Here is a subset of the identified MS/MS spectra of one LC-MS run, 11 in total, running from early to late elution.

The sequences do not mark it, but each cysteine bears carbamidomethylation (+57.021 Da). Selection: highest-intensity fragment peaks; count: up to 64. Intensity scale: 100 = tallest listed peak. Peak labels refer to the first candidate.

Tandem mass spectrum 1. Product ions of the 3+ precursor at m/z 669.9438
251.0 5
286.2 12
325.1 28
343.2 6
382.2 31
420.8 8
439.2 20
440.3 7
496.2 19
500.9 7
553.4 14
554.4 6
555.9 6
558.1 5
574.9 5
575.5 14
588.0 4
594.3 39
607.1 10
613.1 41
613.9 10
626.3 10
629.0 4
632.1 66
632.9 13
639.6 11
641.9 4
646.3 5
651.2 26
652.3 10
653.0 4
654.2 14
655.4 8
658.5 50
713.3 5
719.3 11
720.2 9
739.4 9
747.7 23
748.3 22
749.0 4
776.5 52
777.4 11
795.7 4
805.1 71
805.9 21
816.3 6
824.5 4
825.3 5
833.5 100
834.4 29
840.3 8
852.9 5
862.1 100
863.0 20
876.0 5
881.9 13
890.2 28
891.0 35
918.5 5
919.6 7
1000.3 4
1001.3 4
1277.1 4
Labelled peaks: 862.1 = y17++; 833.5 = y16++; 805.1 = y15++; 632.1 = y20+++; 776.5 = y14++; 613.1 = b15++ or y19+++; 594.3 = y18+++; 890.2 = y18++; 325.1 = b6-H2O; 651.2 = y21+++; 747.7 = y13++ or b18-H2O++; 496.2 = y4; 654.2 = y6; 553.4 = y5; 881.9 = b20++; 286.2 = b10++ or b5; 639.6 = y11++; 719.3 = y12++ or b17-H2O++; 840.3 = y8; 655.4 = y6 M+1; 554.4 = y5 M+1; 343.2 = b6; 816.3 = b19-H2O++; 555.9 = y16+++; 852.9 = y17-H2O++; 825.3 = b19++; 795.7 = y15-H2O++; 1000.3 = y9
Best match: GGGGGGGGGGCYNCGETGHIAR (99%)
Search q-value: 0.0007
Taxon: Oryza sativa
Precursor neutral mass: 2006.810 Da
Residues whose order the peaks leave open: G9-C11, Y12-N13, G15-E16, A21-R22

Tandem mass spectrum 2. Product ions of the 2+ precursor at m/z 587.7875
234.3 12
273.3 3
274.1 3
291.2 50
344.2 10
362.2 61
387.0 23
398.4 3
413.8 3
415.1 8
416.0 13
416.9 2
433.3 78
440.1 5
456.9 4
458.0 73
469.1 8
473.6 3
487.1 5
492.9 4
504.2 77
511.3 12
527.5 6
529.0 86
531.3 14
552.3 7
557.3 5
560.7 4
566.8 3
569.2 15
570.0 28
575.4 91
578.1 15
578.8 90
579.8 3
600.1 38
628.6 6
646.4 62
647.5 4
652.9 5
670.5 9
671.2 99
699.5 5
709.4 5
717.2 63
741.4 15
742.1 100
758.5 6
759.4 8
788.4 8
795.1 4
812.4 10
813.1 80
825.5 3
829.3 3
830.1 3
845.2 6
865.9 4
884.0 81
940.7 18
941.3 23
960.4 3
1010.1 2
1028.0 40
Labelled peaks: 742.1 = b9; 671.2 = b8; 575.4 = y7; 578.8 = precursor-H2O++; 529.0 = b6; 813.1 = b10; 433.3 = y5; 504.2 = y6; 458.0 = b5; 717.2 = y9; 646.4 = y8; 362.2 = y4; 291.2 = y3; 600.1 = b7; 941.3 = b12; 387.0 = b4; 531.3 = y13++; 416.0 = y5-NH3; 234.3 = y2; 511.3 = b6-H2O; 344.2 = y4-H2O; 788.4 = y10; 415.1 = y5-H2O; 845.2 = y11; 487.1 = y6-NH3; 557.3 = y7-H2O; 440.1 = b5-H2O; 647.5 = y8 M+1; 274.1 = y3-NH3; 960.4 = y12; 416.9 = y5-NH3 M+1
Best match: (ac)-ATDGAAAAAAAGSK (99%)
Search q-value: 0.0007
Precursor neutral mass: 1173.560 Da
Residues whose order the peaks leave open: S13-K14

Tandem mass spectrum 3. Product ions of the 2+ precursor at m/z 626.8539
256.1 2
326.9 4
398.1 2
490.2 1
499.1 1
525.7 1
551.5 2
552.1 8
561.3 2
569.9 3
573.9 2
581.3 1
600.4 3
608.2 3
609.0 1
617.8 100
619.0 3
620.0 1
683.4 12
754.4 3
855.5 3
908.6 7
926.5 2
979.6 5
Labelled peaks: 617.8 = precursor-H2O++; 683.4 = y7; 552.1 = b7-H2O; 908.6 = y10-H2O; 326.9 = b4; 754.4 = y8; 855.5 = y9; 926.5 = y10
Best match: (ac)-AAAAATAPAAAVVR (90%)
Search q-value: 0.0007
Taxon: Oryza sativa
Precursor neutral mass: 1251.693 Da
Residues whose order the peaks leave open: A1-A4, P8-R14

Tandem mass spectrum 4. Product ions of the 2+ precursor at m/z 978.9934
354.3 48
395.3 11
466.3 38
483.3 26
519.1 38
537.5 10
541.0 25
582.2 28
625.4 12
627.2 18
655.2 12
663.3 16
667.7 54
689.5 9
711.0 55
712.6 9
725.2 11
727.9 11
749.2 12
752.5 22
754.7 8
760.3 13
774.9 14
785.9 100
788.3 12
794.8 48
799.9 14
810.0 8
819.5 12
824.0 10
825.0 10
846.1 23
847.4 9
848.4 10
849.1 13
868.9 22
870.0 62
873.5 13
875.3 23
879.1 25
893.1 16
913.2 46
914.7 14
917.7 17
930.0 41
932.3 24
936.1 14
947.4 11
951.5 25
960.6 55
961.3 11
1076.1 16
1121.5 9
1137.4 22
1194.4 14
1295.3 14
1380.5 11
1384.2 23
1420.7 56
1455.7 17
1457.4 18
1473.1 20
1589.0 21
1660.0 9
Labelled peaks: 870.0 = y20-H2O++; 1420.7 = y16 or b17; 711.0 = y16++; 960.6 = b11; 794.8 = y18++; 466.3 = y4 or b5; 879.1 = y20++; 752.5 = y8; 873.5 = b10; 1660.0 = y19
Best match: (ac)-ASPAPAPPAASSSAAGSAPPPR (90%)
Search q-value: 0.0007
Taxon: Oryza sativa
Precursor neutral mass: 1955.972 Da
Residues whose order the peaks leave open: A1-S2, P5-A6, P7-A10, S12-A14, A15-R22

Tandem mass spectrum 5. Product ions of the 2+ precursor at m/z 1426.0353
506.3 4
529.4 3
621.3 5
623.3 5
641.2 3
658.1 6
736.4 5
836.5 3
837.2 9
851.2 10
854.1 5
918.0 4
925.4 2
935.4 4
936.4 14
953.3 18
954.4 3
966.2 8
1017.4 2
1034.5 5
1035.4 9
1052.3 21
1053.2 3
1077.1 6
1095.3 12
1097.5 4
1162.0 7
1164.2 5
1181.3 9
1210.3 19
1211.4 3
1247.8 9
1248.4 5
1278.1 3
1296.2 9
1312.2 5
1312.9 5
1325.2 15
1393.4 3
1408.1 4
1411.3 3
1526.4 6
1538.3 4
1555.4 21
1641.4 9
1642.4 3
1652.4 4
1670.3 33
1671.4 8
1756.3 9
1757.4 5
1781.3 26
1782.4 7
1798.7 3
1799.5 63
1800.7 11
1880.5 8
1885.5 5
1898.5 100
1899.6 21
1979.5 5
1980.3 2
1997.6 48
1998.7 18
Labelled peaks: 1898.5 = y16; 1799.5 = y15; 1997.6 = y17; 1670.3 = y14; 1781.3 = y15-H2O; 1555.4 = y13; 1899.6 = y16 M+1; 1052.3 = b10; 1210.3 = y10; 1998.7 = y17 M+1; 953.3 = b9; 1325.2 = y11; 936.4 = b9-NH3; 1095.3 = y9; 851.2 = y7; 837.2 = b8-NH3; 1035.4 = b10-NH3; 1247.8 = y22++; 1181.3 = b11; 1641.4 = b15; 1296.2 = b12; 1880.5 = y16-H2O; 966.2 = y8; 1671.4 = y14 M+1; 1162.0 = y20++; 658.1 = b6; 1526.4 = b14; 1077.1 = y9-H2O; 621.3 = y5; 1979.5 = y17-H2O; 1034.5 = b10-H2O; 1885.5 = b17; 1312.2 = y23++; 854.1 = b8; 1164.2 = b11-NH3; 736.4 = y6; 506.3 = y4; 1097.5 = y19++; 1652.4 = y14-H2O; 935.4 = b9-H2O; 1538.3 = y13-NH3; 1211.4 = y10 M+1; 641.2 = b6-NH3; 1411.3 = b13; 1393.4 = b13-H2O; 1642.4 = b15 M+1; 954.4 = b9 M+1; 1053.2 = b10 M+1; 1980.3 = y17-H2O M+1; 925.4 = a9
Best match: LNEGDEPVVVEDDDDDEDDDDEDDK (99%)
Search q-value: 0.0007
Taxon: Oryza sativa
Precursor neutral mass: 2850.056 Da
Residues whose order the peaks leave open: L1-N2, G4-D5, P7-V8, E22-K25

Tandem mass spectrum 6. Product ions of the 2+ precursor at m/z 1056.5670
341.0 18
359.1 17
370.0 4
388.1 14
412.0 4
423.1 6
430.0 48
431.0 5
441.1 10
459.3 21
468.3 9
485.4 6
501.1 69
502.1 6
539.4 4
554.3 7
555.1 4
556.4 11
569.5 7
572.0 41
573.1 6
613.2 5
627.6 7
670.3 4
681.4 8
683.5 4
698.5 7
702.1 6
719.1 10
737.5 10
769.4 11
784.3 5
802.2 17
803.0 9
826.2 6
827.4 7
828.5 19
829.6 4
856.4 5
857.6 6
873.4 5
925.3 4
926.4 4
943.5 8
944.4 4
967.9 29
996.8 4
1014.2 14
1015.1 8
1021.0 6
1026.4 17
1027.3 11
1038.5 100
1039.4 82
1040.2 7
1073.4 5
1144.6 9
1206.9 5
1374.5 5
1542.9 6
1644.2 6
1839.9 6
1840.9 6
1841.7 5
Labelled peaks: 1038.5 = y10-NH3; 1039.4 = y10-NH3 M+1; 572.0 = y11++; 802.2 = b8; 556.4 = y4; 1144.6 = b12; 698.5 = b7-NH3; 873.4 = b9; 784.3 = b8-H2O; 856.4 = b9-NH3; 613.2 = y5; 539.4 = y4-NH3; 670.3 = y6
Best match: PTTQSISSAPSSAARGGRPRK (85%)
Precursor neutral mass: 2111.119 Da
Residues whose order the peaks leave open: P1-S8, A13-R15, R18-K21

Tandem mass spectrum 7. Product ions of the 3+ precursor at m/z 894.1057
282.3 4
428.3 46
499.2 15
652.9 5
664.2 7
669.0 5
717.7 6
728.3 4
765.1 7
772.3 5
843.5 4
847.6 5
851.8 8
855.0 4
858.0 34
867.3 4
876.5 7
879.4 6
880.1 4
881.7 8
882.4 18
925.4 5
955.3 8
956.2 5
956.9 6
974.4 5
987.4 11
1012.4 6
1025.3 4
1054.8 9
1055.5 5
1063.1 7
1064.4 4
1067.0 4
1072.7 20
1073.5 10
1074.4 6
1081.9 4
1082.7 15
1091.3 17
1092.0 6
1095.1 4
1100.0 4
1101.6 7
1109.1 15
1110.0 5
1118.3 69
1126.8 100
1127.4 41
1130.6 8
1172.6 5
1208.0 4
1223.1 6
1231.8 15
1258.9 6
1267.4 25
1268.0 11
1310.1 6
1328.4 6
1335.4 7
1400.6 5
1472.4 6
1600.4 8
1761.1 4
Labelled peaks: 1126.8 = b20++; 1118.3 = b20-H2O++; 428.3 = y4; 1091.3 = b19++; 499.2 = y5; 1231.8 = b22++; 987.4 = y9; 1268.0 = b23++; 1073.5 = b9; 955.3 = b17++; 1130.6 = y21++; 1335.4 = y12; 664.2 = b12-H2O++; 1223.1 = b22-H2O++; 1074.4 = b9 M+1; 847.6 = b15++; 974.4 = b8; 1055.5 = b9-H2O; 772.3 = y7; 1081.9 = y20++; 728.3 = b6-H2O
Best match: EYKPDIDIVSNASCTTNCLAPLAK (90%)
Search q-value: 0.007
Precursor neutral mass: 2679.295 Da
Residues whose order the peaks leave open: E1-K3, D5-I8, S10-A12, S13-T15, T16-N17, C18-L19, P21-L22

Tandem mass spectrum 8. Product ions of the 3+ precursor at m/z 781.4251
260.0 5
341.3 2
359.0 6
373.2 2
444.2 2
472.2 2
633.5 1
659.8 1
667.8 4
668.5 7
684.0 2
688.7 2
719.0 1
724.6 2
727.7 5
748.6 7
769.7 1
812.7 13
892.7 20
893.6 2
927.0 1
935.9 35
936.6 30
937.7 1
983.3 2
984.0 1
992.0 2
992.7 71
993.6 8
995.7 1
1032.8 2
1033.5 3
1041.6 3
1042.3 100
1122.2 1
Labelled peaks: 1042.3 = y21++; 992.7 = y20++; 935.9 = y19++; 892.7 = y18++; 812.7 = y17++; 748.6 = y22+++; 359.0 = b3; 727.7 = y15++; 260.0 = b2; 983.3 = y20-H2O++; 472.2 = b4
Best match: VCVLSCGISTGLGATINVAKPPK (90%)
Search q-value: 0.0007
Precursor neutral mass: 2341.253 Da
Residues whose order the peaks leave open: G7-I8, S9-K23

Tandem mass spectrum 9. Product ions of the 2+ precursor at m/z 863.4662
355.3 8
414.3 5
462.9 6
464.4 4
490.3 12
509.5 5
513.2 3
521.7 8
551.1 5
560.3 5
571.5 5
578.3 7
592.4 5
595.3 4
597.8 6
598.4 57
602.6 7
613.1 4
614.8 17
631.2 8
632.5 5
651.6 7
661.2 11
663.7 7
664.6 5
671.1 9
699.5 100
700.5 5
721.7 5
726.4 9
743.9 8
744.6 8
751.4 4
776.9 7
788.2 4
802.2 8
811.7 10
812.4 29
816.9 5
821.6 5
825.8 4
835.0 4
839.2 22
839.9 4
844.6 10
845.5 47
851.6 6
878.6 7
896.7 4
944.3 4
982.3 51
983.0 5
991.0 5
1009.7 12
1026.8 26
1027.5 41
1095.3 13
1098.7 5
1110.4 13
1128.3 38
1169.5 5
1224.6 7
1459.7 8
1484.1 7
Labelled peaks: 699.5 = y7; 598.4 = y6; 982.3 = y10; 1027.5 = b10; 1128.3 = b11; 812.4 = y8; 839.2 = b8-H2O; 1110.4 = b11-H2O; 1095.3 = y11; 726.4 = b7-H2O; 631.2 = b6; 1224.6 = y12; 700.5 = y7 M+1; 414.3 = y4
Best match: TGEDVEILGLTPSGPLK (90%)
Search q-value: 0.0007
Taxon: Oryza sativa
Precursor neutral mass: 1724.918 Da
Residues whose order the peaks leave open: T1-V5, L8-G9, P12-S13, G14-K17

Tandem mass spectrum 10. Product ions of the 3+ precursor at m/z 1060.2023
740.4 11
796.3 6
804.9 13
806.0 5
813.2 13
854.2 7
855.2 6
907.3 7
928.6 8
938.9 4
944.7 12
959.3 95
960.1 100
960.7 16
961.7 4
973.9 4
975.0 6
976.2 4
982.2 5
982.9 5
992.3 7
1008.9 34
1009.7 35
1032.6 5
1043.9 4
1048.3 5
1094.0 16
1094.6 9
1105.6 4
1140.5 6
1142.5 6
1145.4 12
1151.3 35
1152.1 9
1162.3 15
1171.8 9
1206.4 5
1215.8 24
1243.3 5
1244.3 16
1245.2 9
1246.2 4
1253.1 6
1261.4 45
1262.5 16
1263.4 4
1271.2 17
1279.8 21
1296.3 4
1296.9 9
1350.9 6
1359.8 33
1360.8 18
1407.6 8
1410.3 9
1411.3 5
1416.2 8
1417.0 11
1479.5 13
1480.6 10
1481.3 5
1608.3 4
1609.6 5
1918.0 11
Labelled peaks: 959.3 = y17++; 1261.4 = b11; 1151.3 = y21++; 1008.9 = y18++; 1359.8 = y24++; 1215.8 = y22++; 1279.8 = y23++; 1262.5 = b11 M+1; 1094.0 = y20++; 1162.3 = b10; 813.2 = y7; 1479.5 = y13; 804.9 = y14++; 944.7 = y25+++; 1145.4 = b10-NH3; 740.4 = y13++; 1918.0 = y17; 1480.6 = y13 M+1; 1407.6 = y25-NH3++ or y25-H2O++; 1416.2 = y25++; 854.2 = y15++; 992.3 = b8; 1140.5 = y10; 982.2 = y26+++
Best match: YAIICQENGLVPIVEPEILVDGSHDIER (90%)
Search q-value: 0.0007
Taxon: Oryza sativa
Precursor neutral mass: 3177.585 Da
Residues whose order the peaks leave open: Y1-A2, G9-L10, P12-I13, P16-I18, L19-D21, G22-R28

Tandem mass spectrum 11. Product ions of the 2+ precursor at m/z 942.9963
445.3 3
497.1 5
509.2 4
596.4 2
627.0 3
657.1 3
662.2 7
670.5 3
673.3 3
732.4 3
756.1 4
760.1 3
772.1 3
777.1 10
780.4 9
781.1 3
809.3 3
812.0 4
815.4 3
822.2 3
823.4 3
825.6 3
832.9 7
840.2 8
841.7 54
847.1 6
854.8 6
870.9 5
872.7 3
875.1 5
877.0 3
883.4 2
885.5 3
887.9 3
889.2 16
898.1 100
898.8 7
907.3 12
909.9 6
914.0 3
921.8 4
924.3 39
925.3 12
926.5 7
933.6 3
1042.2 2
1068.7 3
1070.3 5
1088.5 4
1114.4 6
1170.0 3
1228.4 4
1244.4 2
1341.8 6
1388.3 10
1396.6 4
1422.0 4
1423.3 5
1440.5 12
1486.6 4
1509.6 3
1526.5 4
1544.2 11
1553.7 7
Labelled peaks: 924.3 = b11-H2O; 1440.5 = b17; 925.3 = b11-H2O M+1; 1388.3 = y15; 1553.7 = b18; 1114.4 = y13; 1070.3 = b13; 497.1 = b6; 445.3 = y4; 815.4 = y8; 885.5 = b10
Best match: IGVAGVCNGGGGASALVLELA (90%)
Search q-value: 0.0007
Precursor neutral mass: 1883.978 Da
Residues whose order the peaks leave open: I1-V6, C7-N8, G11-A13, S14-V17, E19-A21

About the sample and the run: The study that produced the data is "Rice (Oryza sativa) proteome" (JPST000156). Source species: Oryza sativa. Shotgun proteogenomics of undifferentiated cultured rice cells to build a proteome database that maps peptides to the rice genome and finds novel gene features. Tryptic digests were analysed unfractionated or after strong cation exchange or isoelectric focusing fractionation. Conditions of this sample: material: undifferentiated cultured cells; extract: tryptic digest; fraction: SCX flow-through. Proteins were cut into peptides with trypsin. Instrument: LTQ Orbitrap (fragmentation by CID). Fragment masses are of low resolution, good to about 0.5 m/z.